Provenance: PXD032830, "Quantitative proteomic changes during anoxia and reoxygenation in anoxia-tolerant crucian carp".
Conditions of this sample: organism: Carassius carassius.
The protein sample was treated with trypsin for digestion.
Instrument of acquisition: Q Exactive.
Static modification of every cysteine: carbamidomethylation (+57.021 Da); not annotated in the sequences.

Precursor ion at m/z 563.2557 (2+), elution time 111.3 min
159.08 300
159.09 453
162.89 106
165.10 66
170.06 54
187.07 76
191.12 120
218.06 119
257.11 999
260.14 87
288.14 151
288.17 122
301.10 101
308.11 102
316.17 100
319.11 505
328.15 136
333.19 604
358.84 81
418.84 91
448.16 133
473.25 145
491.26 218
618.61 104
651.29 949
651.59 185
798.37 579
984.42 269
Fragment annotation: 333.19 y2 +WK, 491.26 y4 +GT, 651.29 y5 +C, 984.42 y8 +DAF, 257.11 b2 +[+42.0106]-VD, 328.15 b3 +A, 316.17 y2-NH3, 473.25 y4-H2O, 159.08 int(GT), 187.07 int(DA), 218.06 int(CG), 260.14 int(TW-CO), 288.14 int(TW), 301.10 int(CGT-H2O), 308.11 int(FC), 319.11 int(CGT), 159.09 W immonium
Rank 1: [+42.0106]-VDAFCGTWK
Est. probability: 99%
Other possibilities: nothing close
Precursor error: +0.7 ppm; Matched intensity: 76%; Backbone bonds with an ion: 6 of 8; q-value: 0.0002; Measured neutral mass: 1124.497 Da; Order not shown by the fragments: G6-T7, W8-K9